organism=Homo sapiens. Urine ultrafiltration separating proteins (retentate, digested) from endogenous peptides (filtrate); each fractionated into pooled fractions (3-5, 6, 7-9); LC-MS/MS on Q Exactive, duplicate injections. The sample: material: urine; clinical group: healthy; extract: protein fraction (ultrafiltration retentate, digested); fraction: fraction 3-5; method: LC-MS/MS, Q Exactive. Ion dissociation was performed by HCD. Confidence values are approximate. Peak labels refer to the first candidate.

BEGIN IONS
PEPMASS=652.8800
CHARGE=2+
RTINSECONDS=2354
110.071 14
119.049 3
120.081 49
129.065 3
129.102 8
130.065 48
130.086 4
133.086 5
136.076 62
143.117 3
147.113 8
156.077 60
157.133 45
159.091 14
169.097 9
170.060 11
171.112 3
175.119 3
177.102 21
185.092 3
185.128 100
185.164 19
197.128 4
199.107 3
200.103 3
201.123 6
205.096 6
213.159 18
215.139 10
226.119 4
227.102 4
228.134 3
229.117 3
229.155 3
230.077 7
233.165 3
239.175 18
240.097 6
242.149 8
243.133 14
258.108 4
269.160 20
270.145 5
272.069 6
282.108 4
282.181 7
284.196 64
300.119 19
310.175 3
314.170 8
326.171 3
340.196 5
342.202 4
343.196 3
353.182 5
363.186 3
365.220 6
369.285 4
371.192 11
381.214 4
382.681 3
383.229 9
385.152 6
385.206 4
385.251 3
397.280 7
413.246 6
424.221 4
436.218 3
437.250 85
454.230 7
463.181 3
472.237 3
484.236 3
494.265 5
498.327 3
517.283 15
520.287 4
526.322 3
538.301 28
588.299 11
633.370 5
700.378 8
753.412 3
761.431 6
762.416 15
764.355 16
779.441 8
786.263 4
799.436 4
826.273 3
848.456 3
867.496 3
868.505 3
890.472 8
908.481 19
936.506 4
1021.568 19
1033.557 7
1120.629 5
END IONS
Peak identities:
mz,ion
156.077,y(1)
269.160,y(2)
340.196,y(3)
437.250,y(4)
538.301,y(5)
779.441,y(7)
908.481,y(8)
1021.568,y(9)
1120.629,y(10)
185.128,b(2)
284.196,b(3)
397.280,b(4)
526.322,b(5)
868.505,b(8)
520.287,y(5)-H2O
633.370,y(6)-H2O
761.431,y(7)-H2O
762.416,y(7)-NH3
381.214,y(7)-H2O^2+
890.472,y(8)-H2O
157.133,a(2)
369.285,a(4)
498.327,a(5)
169.097,internal PA
171.112,internal TP-CO
185.164,internal LV-CO
197.128,internal LT-H2O
199.107,internal TP
213.159,internal LV
215.139,internal LT
240.097,internal EQ-H2O
242.149,internal QL
243.133,internal LE
258.108,internal EQ
270.145,internal TPA
282.181,internal PAL
342.202,internal VLE
343.196,internal QLT
353.182,internal LEQ-H2O
371.192,internal LEQ
383.229,internal LTPA
472.237,internal EQLT
110.071,Imm-H
Match: ALVLEQLTPALH
Assignment confidence: 99%
Other possibilities: none in contention
PTMs: none | Molecular formula: C60H101N15O17 | Error: -3.5 ppm | Cleavages seen: 9 of 11 | Species: Homo sapiens | Neutral mass: 1303.745 Da